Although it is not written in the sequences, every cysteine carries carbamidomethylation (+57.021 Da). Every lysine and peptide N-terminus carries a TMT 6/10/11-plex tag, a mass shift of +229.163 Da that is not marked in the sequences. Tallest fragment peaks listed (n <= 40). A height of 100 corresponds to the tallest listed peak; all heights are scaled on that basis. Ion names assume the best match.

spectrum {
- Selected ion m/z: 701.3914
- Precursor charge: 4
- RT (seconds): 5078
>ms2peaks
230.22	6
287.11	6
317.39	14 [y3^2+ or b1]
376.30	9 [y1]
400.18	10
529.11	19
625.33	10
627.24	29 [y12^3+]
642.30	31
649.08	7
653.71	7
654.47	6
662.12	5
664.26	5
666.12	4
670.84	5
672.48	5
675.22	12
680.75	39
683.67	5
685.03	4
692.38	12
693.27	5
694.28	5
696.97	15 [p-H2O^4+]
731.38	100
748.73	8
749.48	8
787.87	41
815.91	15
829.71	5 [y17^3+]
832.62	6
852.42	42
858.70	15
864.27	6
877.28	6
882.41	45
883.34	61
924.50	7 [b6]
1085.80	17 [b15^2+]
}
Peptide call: SSFIMESQKPNVFSETRK
P(correct): 0.90
Precursor error: +0.4 ppm; Explained intensity: 15%; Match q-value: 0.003; Neutral mass: 2801.536 Da; Stretches of unproven order: S2-E6, S7-E15, T16-R17

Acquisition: The specimen is from Mus musculus. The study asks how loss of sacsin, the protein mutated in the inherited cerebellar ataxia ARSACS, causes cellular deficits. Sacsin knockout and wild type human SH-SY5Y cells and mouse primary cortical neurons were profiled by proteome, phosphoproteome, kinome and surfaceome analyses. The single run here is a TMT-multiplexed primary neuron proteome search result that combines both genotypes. Protease for the digest: trypsin. The fragmentation method was CID. Expect fragment mass errors of up to 0.5 m/z.